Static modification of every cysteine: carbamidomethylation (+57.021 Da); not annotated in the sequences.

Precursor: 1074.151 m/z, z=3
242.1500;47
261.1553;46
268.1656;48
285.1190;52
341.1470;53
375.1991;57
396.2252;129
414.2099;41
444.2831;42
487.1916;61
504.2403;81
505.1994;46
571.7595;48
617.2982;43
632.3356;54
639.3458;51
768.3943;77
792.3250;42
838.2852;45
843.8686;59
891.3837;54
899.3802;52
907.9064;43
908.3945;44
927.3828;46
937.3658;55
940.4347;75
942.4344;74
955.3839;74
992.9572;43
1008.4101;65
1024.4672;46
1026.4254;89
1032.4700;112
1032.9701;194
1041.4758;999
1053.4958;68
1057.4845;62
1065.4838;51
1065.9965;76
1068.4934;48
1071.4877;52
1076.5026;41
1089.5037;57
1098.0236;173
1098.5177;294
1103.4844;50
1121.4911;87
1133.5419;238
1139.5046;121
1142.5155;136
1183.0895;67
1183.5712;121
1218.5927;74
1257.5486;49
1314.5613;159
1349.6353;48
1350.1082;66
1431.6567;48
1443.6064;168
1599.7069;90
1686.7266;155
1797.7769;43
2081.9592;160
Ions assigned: 261.1553 -> y2 | 375.1991 -> y3 | 504.2403 -> y4 | 632.3356 -> y5 | 942.4344 -> y7 | 1071.4877 -> y8 | 1142.5155 -> y9 | 571.7595 -> y9²⁺ | 1257.5486 -> y10 | 1314.5613 -> y11 | 1443.6064 -> y12 | 1599.7069 -> y14 | 1686.7266 -> y15 | 843.8686 -> y15²⁺ | 907.9064 -> y16²⁺ | 992.9572 -> y18²⁺ | 2081.9592 -> y19 | 1041.4758 -> y19²⁺ | 1098.0236 -> y20²⁺ | 1133.5419 -> y21²⁺ | 1183.0895 -> y22²⁺ | 1218.5927 -> y23²⁺ | 1349.6353 -> y25²⁺ | 955.3839 -> b10 | 1026.4254 -> b11 | 1139.5046 -> b12 | 1797.7769 -> y16-NH3 | 899.3802 -> y16-NH3²⁺ | 1032.4700 -> y19-H2O²⁺ | 1032.9701 -> y19-NH3²⁺ | 1089.5037 -> y20-NH3²⁺ | 285.1190 -> b4-H2O | 505.1994 -> b6-H2O | 891.3837 -> b10-CH4SO | 937.3658 -> b10-H2O | 1008.4101 -> b11-H2O | 1121.4911 -> b12-H2O | 1350.1082 -> b27-H2O²⁺ | 927.3828 -> a10 | 1068.4934 -> precursor-NH3³⁺ | 242.1500 -> internal LQ | 268.1656 -> internal LPG | 396.2252 -> internal PGLQ | 1098.5177 -> y20²⁺ 13C
Peptide candidates:
* GGSTGYDM[Oxidation]AVALPGLQSGVEGDAEM[Dioxidation]FKENNK (0.90)
Elemental formula: C134H210N36O52S2
Bond coverage: 20 of 30
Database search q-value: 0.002
Protein match: Manganese stabilising protein (PsbO, D8LG03)
Measured neutral mass: 3219.431 Da
Order not shown by the fragments: G1-Y6, D7-M8, G14-L15, G18-V19, M25-F26, N30-K31

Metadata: Species of origin: Ectocarpus siliculosus. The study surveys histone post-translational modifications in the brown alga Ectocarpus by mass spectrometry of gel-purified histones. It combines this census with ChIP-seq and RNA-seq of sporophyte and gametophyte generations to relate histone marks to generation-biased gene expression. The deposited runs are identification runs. Sample details: strain: Ec32; material: histones from isolated nuclei; extract: acid-extracted histones, SDS-PAGE gel band, protease digest. Protease: trypsin. Instrument and fragmentation method: Q Exactive HF-X, HCD.